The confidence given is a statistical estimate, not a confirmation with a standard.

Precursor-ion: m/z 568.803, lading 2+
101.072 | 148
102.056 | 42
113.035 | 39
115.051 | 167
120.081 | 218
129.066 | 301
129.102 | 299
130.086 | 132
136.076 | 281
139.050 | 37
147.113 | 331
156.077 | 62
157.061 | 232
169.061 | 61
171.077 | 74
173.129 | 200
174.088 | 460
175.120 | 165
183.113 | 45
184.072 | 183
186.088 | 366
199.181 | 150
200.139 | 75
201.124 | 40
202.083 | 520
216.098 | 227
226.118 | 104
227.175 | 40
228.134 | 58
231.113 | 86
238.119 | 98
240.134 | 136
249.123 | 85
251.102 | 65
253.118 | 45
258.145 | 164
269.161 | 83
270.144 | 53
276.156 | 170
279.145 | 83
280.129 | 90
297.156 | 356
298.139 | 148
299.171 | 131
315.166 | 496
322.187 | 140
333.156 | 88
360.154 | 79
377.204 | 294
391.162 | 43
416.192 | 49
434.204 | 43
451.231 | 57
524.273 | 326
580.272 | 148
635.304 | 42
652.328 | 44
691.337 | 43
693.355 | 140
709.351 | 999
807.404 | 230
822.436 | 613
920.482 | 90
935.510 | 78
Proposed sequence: NSLIGQFTEK
Posterior probability: 99%
Modified residues: none
Matched intensity: 68%
Stretches of unproven order: N1-S2
Peak assignments:
147.113	y1
276.156	y2
377.204	y3
524.273	y4
652.328	y5
709.351	y6
822.436	y7
935.510	y8
202.083	b2
315.166	b3
129.102	y1-18
130.086	y1-17
258.145	y2-18
635.304	y5-17
691.337	y6-18
184.072	b2-18
297.156	b3-18
298.139	b3-17
174.088	a2
173.129	int. SL-28
183.113	int. SL-18
186.088	int. GQ
199.181	int. LI-28
201.124	int. SL
227.175	int. LI
231.113	int. FT-18
249.123	int. FT
299.171	int. IGQ
333.156	int. GQF
434.204	int. GQFT
101.072	Q immonium
102.056	E immonium
120.081	F immonium
Probable co-eluting peptide: TNLNIEEFR [z=2] - y1 175.120, b2 216.098, y2 322.187, y3 451.231, y4 580.272, y5 693.355, y6 807.404, y7 920.482

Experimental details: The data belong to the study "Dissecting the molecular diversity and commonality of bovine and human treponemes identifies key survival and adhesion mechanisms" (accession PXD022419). The sample: organism: Treponema pedis; material: cell pellet. Enzyme used for proteolysis: trypsin. The measurements were made on Q Exactive.